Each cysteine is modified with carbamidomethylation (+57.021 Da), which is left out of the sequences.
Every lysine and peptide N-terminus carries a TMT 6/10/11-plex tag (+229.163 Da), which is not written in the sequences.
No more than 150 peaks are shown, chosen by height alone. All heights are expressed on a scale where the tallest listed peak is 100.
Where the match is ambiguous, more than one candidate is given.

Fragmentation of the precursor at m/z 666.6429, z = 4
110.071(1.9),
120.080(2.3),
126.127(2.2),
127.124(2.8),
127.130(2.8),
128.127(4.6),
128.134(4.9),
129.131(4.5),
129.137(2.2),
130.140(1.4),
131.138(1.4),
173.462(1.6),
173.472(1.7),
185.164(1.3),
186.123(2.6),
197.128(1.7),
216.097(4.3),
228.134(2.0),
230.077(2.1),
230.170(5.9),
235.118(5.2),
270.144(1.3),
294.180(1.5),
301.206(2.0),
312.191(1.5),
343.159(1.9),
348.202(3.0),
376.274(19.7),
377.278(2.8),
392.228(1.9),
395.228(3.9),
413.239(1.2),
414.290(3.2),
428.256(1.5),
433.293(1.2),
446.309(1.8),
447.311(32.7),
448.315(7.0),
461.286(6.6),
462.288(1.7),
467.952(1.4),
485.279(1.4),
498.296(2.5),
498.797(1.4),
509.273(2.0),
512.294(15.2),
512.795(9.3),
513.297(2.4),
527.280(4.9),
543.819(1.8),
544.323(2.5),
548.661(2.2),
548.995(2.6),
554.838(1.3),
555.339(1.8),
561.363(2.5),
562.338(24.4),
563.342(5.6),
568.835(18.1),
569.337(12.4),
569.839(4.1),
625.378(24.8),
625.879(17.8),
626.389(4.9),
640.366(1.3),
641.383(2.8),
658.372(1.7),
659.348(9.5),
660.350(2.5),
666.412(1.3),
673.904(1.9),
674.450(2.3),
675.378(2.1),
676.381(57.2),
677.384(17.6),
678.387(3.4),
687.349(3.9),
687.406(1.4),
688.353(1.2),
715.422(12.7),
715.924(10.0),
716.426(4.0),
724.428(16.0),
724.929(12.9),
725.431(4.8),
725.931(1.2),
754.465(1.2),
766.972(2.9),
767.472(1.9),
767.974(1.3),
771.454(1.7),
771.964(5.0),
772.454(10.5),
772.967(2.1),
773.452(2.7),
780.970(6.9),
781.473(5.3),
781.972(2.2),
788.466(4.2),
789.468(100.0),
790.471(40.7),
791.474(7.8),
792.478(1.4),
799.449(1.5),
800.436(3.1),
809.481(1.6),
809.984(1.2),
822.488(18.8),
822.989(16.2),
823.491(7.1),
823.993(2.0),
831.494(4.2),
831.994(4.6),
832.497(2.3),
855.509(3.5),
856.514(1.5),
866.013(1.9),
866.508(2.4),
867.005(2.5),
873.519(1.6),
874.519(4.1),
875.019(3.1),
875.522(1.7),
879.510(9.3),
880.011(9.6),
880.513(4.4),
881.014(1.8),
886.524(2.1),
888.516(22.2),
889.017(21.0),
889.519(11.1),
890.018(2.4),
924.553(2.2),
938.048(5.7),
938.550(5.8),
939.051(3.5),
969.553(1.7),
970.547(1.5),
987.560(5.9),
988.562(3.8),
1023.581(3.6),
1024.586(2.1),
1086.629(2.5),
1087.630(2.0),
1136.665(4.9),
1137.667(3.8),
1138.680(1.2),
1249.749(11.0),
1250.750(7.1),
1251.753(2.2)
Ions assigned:
mz,ion
376.274,y1 +K
447.311,y2 +A
562.338,y3 +D
676.381,y4 +N
301.206,b1 +A
414.290,b2 +I
561.363,b3 +F
674.450,b4 +L
789.468,b5 +D
886.524,b6 +P
1023.581,b7 +H
512.294,b7++
1136.665,b8 +L
568.835,b8++
1249.749,b9 +L
625.378,b9++
673.904,b10++ +P
724.428,b11++ +T
780.970,b12++ +L
831.494,b13++ +T
888.516,b14++ +N
938.048,b15++ +V
544.323,y3-H2O
658.372,y4-H2O
771.454,b5-H2O
715.422,b11-H2O++
771.964,b12-H2O++
822.488,b13-H2O++
879.510,b14-H2O++
216.097,int. TN
228.134,int. LN
230.077,int. ND
235.118,int. PH
294.180,int. LPT-H2O
312.191,int. LPT
343.159,int. LND
348.202,int. PHL
413.239,int. PTLT
461.286,int. PHLL
527.280,int. PTLTN
110.071,imm. H
120.080,imm. F
230.170,intact tag
126.127,tag reporter
127.124,tag reporter
127.130,tag reporter
128.127,tag reporter
128.134,tag reporter
129.131,tag reporter
129.137,tag reporter
130.140,tag reporter
131.138,tag reporter
377.278,y1 isotope
448.315,y2 isotope
462.288,int. PHLL isotope
512.795,b7++ isotope
513.297,b7++ 2nd isotope
563.342,y3 isotope
569.337,b8++ isotope
569.839,b8++ 2nd isotope
625.879,b9++ isotope
677.384,y4 isotope
678.387,y4 2nd isotope
715.924,b11-H2O++ isotope
716.426,b11-H2O++ 2nd isotope
724.929,b11++ isotope
725.431,b11++ 2nd isotope
725.931,b11++ 3rd isotope
781.473,b12++ isotope
781.972,b12++ 2nd isotope
790.471,b5 isotope
791.474,b5 2nd isotope
792.478,b5 3rd isotope
822.989,b13-H2O++ isotope
823.491,b13-H2O++ 2nd isotope
823.993,b13-H2O++ 3rd isotope
831.994,b13++ isotope
832.497,b13++ 2nd isotope
880.011,b14-H2O++ isotope
880.513,b14-H2O++ 2nd isotope
881.014,b14-H2O++ 3rd isotope
889.017,b14++ isotope
889.519,b14++ 2nd isotope
890.018,b14++ 3rd isotope
938.550,b15++ isotope
939.051,b15++ 2nd isotope
1024.586,b7 isotope
1137.667,b8 isotope
1138.680,b8 2nd isotope
1250.750,b9 isotope
1251.753,b9 2nd isotope
First choice: AIFLDPHLLPTLTNVLNDAK
Confidence in the match: 99%
Molecular formula: C118[13C]8H205N27[15N]2O33
Calculated mass: 2662.5464 Da
Precursor error: -1.5 ppm
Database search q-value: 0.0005
Protein: AMP-dependent synthetase/ligase domain-containing protein (CTHT_0030170, G0S3P9)
Location: 187-206
Protein's organism: Chaetomium thermophilum
Neutral mass: 2662.542 Da
Order not shown by the fragments: none

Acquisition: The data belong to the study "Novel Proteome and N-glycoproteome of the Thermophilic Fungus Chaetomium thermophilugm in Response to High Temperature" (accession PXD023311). Source organism: Thermochaetoides thermophila. The sample: strain: CGMCC 3.17990; material: mycelium; medium: CCM medium; time: 3 days growth; temperature: 30, 50 and 55 °C mixed in one TMT set; fraction: 5. The protease used was trypsin. Precursors were fragmented using HCD; instrument: Q Exactive Plus.